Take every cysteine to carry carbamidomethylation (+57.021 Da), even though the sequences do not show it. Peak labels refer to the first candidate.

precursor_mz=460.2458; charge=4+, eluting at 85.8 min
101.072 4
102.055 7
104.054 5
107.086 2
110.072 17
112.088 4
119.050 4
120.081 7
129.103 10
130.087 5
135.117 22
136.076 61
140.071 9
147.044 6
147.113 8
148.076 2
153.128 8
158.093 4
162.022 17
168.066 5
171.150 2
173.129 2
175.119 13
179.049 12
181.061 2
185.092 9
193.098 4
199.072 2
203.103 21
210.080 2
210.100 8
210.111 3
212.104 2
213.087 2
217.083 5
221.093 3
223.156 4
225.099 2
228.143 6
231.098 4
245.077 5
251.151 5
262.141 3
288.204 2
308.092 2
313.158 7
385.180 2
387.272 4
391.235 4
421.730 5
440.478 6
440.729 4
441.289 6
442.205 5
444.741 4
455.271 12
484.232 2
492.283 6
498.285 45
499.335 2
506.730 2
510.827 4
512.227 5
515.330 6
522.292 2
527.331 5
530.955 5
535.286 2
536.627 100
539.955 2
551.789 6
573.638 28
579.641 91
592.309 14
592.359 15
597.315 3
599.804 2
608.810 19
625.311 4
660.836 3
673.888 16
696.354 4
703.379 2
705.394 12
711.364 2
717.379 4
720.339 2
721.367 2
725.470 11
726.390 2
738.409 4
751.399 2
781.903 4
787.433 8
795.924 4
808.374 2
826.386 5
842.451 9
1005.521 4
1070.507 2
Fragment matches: [(175.119, "y(1) +R"), (288.204, "y(2) +L"), (387.272, "y(3) +V"), (515.330, "y(4) +Q"), (725.470, "y(6) +PL"), (441.289, "y(7)^2+ +R"), (455.271, "y(10)^3+ +YYR"), (498.285, "y(11)^3+ +E"), (536.627, "y(12)^3+ +D"), (579.641, "y(13)^3+ +E"), (231.098, "b(2) +TE"), (158.093, "y(1)-NH3"), (510.827, "y(8)-NH3^2+"), (592.359, "y(9)-NH3^2+"), (673.888, "y(10)-NH3^2+"), (738.409, "y(11)-NH3^2+"), (795.924, "y(12)-NH3^2+"), (213.087, "b(2)-H2O"), (203.103, "a(2)"), (217.083, "int. ED-CO"), (245.077, "int. ED"), (101.072, "imm(Q)"), (102.055, "imm(E)"), (112.088, "imm(R-NH3)"), (136.076, "imm(Y)")]
Possible identities:
1. TEDEYYRRPLQVLR (secure, 99%)
Precursor mass error: +3.2 ppm

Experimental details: Biological source: Homo sapiens. Sample details: material: stimulated saliva; extract: LysC and trypsin digest; method: nano-LC C18 reversed phase, Q Exactive HF, top12 DDA HCD. The peptide ions were fragmented by HCD.